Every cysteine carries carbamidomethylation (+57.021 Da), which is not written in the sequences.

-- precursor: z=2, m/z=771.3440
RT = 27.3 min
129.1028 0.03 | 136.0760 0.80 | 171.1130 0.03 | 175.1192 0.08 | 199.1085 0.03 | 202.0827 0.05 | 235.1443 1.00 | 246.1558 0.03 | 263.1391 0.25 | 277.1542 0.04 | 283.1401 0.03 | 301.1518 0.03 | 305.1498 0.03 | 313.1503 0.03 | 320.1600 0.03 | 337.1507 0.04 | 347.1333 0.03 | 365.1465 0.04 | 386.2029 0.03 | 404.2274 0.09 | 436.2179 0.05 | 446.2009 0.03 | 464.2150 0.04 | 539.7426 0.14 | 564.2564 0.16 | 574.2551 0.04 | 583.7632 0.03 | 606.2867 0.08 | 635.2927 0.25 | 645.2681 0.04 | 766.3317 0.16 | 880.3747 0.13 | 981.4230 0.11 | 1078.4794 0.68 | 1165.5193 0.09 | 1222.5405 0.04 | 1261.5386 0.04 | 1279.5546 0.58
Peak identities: 136.0760 immonium Y | 171.1130 int PT-CO | 175.1192 y1 | 199.1085 int PT | 202.0827 int GGS | 235.1443 a2 | 246.1558 y2 | 263.1391 b2 | 301.1518 int VGGS | 313.1503 int PTN | 320.1600 b3 | 404.2274 y4 | 436.2179 a5 | 446.2009 b5-H2O | 464.2150 b5 | 539.7426 y10^2 | 564.2564 y5 | 574.2551 y11-H2O^2 | 635.2927 y6 | 766.3317 y7 | 880.3747 y8 | 981.4230 y9 | 1078.4794 y10 | 1165.5193 y11 | 1222.5405 y12 | 1261.5386 y13-H2O | 1279.5546 y13
Putative peptide: YVGGSPTNMACGTAR, firm, 99%
Elemental formula: C62H100N20O22S2
Calculated mass: 1540.6762 Da
Intensity explained: 93%
Bond coverage: 12 of 14
From protein: 5-dehydro-2-deoxygluconokinase (Pden_1676, A1B2M9)
Position in protein: 35-49
Observed mass: 1540.673 Da

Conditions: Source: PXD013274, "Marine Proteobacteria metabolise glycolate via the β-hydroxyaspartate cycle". Sample source (organism): Paracoccus denitrificans PD1222. Sample details: strain: PD1222; material: cells; time: mid-exponential phase; extract: SDS lysate, tryptic peptides (SP3). Proteolysis was carried out with trypsin. Spectra from Q Exactive.